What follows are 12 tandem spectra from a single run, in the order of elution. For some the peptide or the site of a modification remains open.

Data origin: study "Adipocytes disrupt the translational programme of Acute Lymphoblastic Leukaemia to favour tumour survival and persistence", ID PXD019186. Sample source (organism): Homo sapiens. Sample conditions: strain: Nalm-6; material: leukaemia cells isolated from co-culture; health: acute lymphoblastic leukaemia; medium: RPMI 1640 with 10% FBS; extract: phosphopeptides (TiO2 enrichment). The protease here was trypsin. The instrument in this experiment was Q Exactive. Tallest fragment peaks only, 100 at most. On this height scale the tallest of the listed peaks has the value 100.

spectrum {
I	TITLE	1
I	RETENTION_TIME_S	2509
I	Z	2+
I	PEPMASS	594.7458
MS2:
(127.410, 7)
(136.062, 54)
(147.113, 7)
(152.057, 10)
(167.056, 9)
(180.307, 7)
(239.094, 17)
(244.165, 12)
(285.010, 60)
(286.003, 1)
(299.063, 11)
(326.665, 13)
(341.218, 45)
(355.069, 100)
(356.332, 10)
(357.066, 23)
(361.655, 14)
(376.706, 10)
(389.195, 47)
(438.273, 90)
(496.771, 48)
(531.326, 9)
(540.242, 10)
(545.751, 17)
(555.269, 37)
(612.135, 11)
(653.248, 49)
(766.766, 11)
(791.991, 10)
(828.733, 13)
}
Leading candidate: RYS[Phospho]PS[Phospho]PPPK [0.95]
Fragment ions: 147.113 y1; 244.165 y2; 341.218 y3; 438.273 y4; 389.195 b3-H3PO4; 653.248 b5-H3PO4; 545.751 precursor-H3PO4(2+)

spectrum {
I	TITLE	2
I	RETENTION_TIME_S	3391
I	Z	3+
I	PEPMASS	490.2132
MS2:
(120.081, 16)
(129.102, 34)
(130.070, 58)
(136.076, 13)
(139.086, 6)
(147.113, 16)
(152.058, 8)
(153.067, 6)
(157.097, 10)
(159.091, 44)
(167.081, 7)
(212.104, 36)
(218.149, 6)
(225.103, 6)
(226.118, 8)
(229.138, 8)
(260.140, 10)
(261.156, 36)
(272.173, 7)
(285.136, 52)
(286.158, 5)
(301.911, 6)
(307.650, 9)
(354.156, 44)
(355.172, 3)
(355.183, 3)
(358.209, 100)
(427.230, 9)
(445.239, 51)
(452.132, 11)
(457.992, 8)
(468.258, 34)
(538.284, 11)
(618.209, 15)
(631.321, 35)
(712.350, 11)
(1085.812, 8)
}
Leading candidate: FHS[Phospho]PSTTWSPNK [0.98]
Fragment ions: 147.113 y1; 261.156 y2; 358.209 y3; 445.239 y4; 631.321 y5; 285.136 b2; 452.132 b3; 129.102 y1-H2O; 427.230 y4-H2O; 307.650 y5-NH3(2+); 354.156 b3-H3PO4; 618.209 b5-H2O; 212.104 internal-PN; 120.081 Imm-F; 159.091 Imm-W

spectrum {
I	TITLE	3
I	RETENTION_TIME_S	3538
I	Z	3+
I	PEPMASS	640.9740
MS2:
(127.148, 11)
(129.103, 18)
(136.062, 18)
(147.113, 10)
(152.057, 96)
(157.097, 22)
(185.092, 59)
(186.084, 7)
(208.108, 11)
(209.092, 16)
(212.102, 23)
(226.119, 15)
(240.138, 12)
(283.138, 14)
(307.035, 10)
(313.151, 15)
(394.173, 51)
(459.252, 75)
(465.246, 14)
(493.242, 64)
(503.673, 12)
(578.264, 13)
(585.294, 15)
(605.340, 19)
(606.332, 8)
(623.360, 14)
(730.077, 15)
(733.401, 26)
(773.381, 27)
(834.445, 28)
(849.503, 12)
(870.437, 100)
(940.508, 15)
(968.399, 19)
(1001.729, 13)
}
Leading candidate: QPGQVIGATTPSTGS[Phospho]PTNK [0.85]
Fragment ions: 147.113 y1; 459.252 y4; 968.399 y9; 226.119 b2; 283.138 b3; 623.360 b6; 129.103 y1-H2O; 585.294 y6-H3PO4; 773.381 y8-H3PO4; 870.437 y9-H3PO4; 208.108 b2-H2O; 209.092 b2-NH3; 394.173 b4-NH3; 493.242 b5-NH3; 605.340 b6-H2O; 606.332 b6-NH3; 733.401 b8-H2O; 834.445 b9-H2O; 157.097 internal-PS-CO; 185.092 internal-PS; 313.151 internal-PTN

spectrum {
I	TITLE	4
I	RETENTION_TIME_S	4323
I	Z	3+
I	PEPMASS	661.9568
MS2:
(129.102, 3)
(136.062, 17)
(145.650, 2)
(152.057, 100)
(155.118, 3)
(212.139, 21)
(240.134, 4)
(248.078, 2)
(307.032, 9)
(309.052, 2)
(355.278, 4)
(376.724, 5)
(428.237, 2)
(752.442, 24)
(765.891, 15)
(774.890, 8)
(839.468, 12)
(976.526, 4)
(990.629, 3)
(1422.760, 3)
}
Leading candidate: GS[Phospho]ISS[Phospho]TSEVHSPPNVGLR [0.20]; else GS[Phospho]ISSTS[Phospho]EVHSPPNVGLR [0.15]; else GS[Phospho]IS[Phospho]STSEVHSPPNVGLR [0.15]; else GS[Phospho]ISST[Phospho]SEVHSPPNVGLR [0.10]
Fragment ions for the first candidate: 752.442 y7; 376.724 y7(2+); 839.468 y8; 976.526 y9; 774.890 y15-H3PO4(2+); 240.134 b3-H3PO4

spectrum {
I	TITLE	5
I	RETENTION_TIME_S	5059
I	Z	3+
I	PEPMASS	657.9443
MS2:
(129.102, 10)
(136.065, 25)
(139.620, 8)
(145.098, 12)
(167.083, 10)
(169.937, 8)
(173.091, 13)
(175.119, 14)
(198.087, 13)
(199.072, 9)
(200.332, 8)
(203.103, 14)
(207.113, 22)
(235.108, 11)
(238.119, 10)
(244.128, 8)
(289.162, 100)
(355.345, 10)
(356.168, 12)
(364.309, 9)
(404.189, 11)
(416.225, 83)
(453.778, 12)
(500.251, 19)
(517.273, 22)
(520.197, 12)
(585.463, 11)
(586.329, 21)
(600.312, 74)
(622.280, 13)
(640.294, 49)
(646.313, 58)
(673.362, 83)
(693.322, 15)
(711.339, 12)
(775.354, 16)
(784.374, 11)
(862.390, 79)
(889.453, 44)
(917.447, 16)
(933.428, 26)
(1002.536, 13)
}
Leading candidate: T[Phospho]ESPATAAETASEELDNR [0.45]; else TES[Phospho]PATAAETASEELDNR [0.40]; else TESPAT[Phospho]AAETASEELDNR [0.10]
Fragment ions for the first candidate: 175.119 y1; 289.162 y2; 404.189 y3; 517.273 y4; 646.313 y5; 775.354 y6; 862.390 y7; 933.428 y8; 500.251 y4-NH3; 640.294 b7-H3PO4; 244.128 internal-ATA

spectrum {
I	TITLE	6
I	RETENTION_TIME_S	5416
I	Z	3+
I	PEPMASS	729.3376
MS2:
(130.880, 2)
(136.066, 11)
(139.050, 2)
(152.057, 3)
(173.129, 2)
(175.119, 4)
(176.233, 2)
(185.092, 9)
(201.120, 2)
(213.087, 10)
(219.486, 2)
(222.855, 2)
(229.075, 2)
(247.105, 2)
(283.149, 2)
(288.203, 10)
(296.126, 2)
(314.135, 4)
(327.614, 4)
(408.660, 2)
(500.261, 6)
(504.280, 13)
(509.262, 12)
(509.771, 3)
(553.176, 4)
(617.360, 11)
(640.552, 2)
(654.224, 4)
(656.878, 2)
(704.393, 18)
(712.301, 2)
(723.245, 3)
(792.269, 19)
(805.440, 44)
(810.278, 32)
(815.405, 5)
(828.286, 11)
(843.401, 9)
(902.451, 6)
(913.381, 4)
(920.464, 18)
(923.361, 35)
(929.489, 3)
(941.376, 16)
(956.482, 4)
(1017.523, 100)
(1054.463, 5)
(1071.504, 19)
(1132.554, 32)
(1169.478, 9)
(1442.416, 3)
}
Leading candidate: RGS[Phospho]GDTSSLIDPDTSLSELR [0.98]
Fragment ions: 175.119 y1; 288.203 y2; 504.280 y4; 617.360 y5; 704.393 y6; 805.440 y7; 920.464 y8; 1017.523 y9; 509.262 y9(2+); 1132.554 y10; 553.176 b5; 654.224 b6; 327.614 b6(2+); 828.286 b8; 941.376 b9; 1054.463 b10; 1169.478 b11; 902.451 y8-H2O; 500.261 y9-H2O(2+); 283.149 b3-H3PO4; 723.245 b7-H2O; 810.278 b8-H2O; 843.401 b9-H3PO4; 923.361 b9-H2O; 956.482 b10-H3PO4; 1071.504 b11-H3PO4; 913.381 a9; 185.092 internal-DP-CO; 213.087 internal-DP; 296.126 internal-PDT-H2O; 314.135 internal-PDT

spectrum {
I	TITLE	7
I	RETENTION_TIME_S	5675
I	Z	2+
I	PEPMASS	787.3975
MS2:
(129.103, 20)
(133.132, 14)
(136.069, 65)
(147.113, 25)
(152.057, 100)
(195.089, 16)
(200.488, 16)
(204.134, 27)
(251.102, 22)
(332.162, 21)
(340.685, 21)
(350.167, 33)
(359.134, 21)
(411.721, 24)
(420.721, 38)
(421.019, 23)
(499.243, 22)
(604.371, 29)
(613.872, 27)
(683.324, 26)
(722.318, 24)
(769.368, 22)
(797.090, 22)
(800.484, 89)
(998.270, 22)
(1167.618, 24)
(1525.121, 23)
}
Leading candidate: YSVGSLS[Phospho]PVSASVLK [0.80]; else YSVGS[Phospho]LSPVSASVLK [0.10]
Fragment ions for the first candidate: 147.113 y1; 604.371 y6; 800.484 y8; 1167.618 y11; 251.102 b2; 350.167 b3; 129.103 y1-H2O; 332.162 b3-H2O

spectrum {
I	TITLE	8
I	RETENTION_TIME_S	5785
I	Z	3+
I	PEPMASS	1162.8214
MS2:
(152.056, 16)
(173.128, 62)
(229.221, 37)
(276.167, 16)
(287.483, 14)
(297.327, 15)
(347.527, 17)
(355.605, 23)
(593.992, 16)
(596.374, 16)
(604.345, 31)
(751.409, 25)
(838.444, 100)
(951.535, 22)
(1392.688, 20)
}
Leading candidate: no peptide assigned

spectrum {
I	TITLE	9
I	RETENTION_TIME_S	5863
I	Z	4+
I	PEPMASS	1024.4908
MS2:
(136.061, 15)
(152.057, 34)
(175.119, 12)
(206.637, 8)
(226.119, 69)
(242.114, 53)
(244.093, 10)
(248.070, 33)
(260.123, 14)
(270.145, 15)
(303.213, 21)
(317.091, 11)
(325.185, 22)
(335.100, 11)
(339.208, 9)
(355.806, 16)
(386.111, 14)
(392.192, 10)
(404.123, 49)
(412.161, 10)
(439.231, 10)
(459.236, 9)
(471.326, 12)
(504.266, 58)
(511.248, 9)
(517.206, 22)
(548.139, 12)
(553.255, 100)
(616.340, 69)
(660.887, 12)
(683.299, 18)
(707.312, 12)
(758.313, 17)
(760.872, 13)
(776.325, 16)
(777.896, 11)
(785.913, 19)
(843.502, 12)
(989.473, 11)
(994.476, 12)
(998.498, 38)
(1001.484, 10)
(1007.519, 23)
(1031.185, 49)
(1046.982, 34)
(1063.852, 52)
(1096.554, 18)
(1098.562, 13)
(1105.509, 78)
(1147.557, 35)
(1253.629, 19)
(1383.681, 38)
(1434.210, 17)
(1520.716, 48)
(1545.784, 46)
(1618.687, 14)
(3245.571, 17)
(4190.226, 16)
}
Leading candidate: SC[Carbamidomethyl]SSISTALPQVNEDLVSLPHQLPEASEPPQS[Phospho]PSEKR [0.90]
Fragment ions: 175.119 y1; 303.213 y2; 616.340 y5; 1105.509 y9; 553.255 y9(2+); 1618.687 y14; 1147.557 y20(2+); 1253.629 y22(2+); 248.070 b2; 335.100 b3; 1007.519 y9-H3PO4; 504.266 y9-H3PO4(2+); 1520.716 y14-H3PO4; 760.872 y14-H3PO4(2+); 998.498 y18-H3PO4(2+); 1098.562 y20-H3PO4(2+); 1383.681 y25-H3PO4(2+); 1545.784 y28-H3PO4(2+); 317.091 b3-H2O; 404.123 b4-H2O; 517.206 b5-H2O; 776.325 b8-H2O; 226.119 internal-PQ; 242.114 internal-STA-H2O; 244.093 internal-NE; 260.123 internal-STA; 325.185 internal-PQV; 439.231 internal-PQVN; 683.299 internal-PQVNED

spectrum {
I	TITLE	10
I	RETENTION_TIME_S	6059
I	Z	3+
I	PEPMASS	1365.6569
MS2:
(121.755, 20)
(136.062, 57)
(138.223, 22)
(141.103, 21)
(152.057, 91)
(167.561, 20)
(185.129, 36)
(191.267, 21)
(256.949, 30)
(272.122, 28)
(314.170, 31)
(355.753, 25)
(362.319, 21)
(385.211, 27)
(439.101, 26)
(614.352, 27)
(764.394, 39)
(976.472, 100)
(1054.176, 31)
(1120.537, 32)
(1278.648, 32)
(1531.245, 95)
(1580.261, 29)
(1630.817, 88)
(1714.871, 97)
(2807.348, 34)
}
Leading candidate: LAEAPSPAPTPSPTPVEDLGPQTSTSPGRLS[Phospho]PDFAEELR [0.15]; else LAEAPSPAPTPSPTPVEDLGPQTSTS[Phospho]PGRLSPDFAEELR [0.10]; else LAEAPSPAPTPS[Phospho]PTPVEDLGPQTSTSPGRLSPDFAEELR [0.10]; else LAEAPSPAPTPSPT[Phospho]PVEDLGPQTSTSPGRLSPDFAEELR [0.05]
Fragment ions for the first candidate: 764.394 y6; 976.472 y8; 185.129 b2; 314.170 b3; 385.211 b4; 1630.817 y31-H3PO4(2+); 1714.871 y33-H3PO4(2+); 272.122 internal-AEA

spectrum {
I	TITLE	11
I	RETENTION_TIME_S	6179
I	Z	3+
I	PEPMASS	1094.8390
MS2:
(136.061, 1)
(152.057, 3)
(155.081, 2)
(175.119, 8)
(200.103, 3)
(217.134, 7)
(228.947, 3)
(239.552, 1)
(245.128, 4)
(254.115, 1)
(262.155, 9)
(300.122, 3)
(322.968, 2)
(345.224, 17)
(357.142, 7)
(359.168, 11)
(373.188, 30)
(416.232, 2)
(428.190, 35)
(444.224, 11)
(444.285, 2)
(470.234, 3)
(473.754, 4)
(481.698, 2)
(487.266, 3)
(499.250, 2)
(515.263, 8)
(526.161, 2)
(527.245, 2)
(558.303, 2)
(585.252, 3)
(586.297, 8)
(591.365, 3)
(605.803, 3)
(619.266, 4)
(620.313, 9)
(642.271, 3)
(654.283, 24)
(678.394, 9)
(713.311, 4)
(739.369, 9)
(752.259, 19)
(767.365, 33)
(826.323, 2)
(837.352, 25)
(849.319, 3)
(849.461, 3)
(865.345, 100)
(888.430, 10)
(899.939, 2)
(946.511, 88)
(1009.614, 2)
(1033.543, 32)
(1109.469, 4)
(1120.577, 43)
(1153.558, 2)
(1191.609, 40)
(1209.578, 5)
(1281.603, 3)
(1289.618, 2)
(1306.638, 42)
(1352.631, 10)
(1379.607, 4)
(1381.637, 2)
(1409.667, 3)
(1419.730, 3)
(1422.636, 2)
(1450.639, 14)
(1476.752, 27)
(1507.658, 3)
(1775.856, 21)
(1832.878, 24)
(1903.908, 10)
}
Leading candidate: RSDS[Phospho]PEIPFQAAAGPSDGLDASSPGNSFVGLR [0.98]
Fragment ions: 175.119 y1; 345.224 y3; 591.365 y5; 678.394 y6; 849.461 y8; 946.511 y9; 473.754 y9(2+); 1033.543 y10; 1120.577 y11; 1191.609 y12; 1306.638 y13; 1419.730 y14; 1476.752 y15; 1775.856 y18; 888.430 y18(2+); 1832.878 y19; 1903.908 y20; 1209.578 y25(2+); 359.168 b3; 526.161 b4; 752.259 b6; 865.345 b7; 481.698 b8(2+); 1109.469 b9; 619.266 b10(2+); 1379.607 b12; 1450.639 b13; 1507.658 b14; 416.232 y8-H2O(2+); 1289.618 y13-NH3; 428.190 b4-H3PO4; 654.283 b6-H3PO4; 767.365 b7-H3PO4; 605.803 b11-H3PO4(2+); 1409.667 b14-H3PO4; 837.352 a7; 1422.636 a13; 155.081 internal-GP; 200.103 internal-QA; 217.134 internal-PF-CO; 245.128 internal-PF; 300.122 internal-PSD; 357.142 internal-GPSD; 373.188 internal-PFQ; 444.224 internal-PFQA; 515.263 internal-PFQAA; 585.252 internal-PSDGLD; 586.297 internal-PFQAAA

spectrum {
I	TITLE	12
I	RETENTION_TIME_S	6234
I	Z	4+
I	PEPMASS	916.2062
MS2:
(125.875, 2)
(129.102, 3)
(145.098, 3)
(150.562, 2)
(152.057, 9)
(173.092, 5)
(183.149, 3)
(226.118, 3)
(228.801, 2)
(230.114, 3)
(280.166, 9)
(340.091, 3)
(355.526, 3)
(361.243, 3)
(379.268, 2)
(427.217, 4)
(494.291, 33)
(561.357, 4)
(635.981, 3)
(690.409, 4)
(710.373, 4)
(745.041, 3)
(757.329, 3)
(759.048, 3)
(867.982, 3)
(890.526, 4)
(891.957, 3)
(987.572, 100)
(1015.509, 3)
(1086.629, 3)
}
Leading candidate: TAS[Phospho]PLPLRPDAPVEKS[Phospho]PEETATQVPSLESLTLK [0.65]; else TAS[Phospho]PLPLRPDAPVEKSPEET[Phospho]ATQVPSLESLTLK [0.10]; else TAS[Phospho]PLPLRPDAPVEKSPEETAT[Phospho]QVPSLESLTLK [0.10]
Fragment ions for the first candidate: 361.243 y3; 561.357 y5; 690.409 y6; 890.526 y8; 987.572 y9; 494.291 y9(2+); 1086.629 y10; 173.092 b2; 340.091 b3; 129.102 y1-H2O; 145.098 a2; 230.114 internal-TQ; 427.217 internal-PSLE